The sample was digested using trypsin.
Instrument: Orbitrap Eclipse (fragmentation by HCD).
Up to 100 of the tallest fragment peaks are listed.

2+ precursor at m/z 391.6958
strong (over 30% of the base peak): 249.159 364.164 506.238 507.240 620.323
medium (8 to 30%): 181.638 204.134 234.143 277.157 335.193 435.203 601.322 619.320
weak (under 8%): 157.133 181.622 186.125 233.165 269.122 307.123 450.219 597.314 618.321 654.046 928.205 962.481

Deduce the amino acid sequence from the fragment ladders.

With m/z 391.6958 and charge 2+, the precursor has a neutral mass of 781.377 Da.

y series (read from the C-terminus; start 19.018, water plus a proton):
y2 204.134: +185.116 = tentatively G + K, order unknown
y3 364.164: +160.030 = C(+57.02)
y4 435.203: +71.039 = A
y5 506.238: +71.035 = A
y6 619.320: +113.082 = L/I
What remains between the final y ion and the whole peptide (MH+)? 163.06 = Y

Result: YLAAC[+57.0215][gap 185.116], incomplete where a mass is shown. L stands for leucine or isoleucine, which have the same mass.

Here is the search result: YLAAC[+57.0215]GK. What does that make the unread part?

GK weighs 185.116, for the gap of 185.116.
The peptide's calculated mass is 781.379 Da.

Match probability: 99%
Assigned peaks:
204.134,y2
364.164,y3
435.203,y4
506.238,y5
619.320,y6
277.157,b2
186.125,y2-H2O
249.159,a2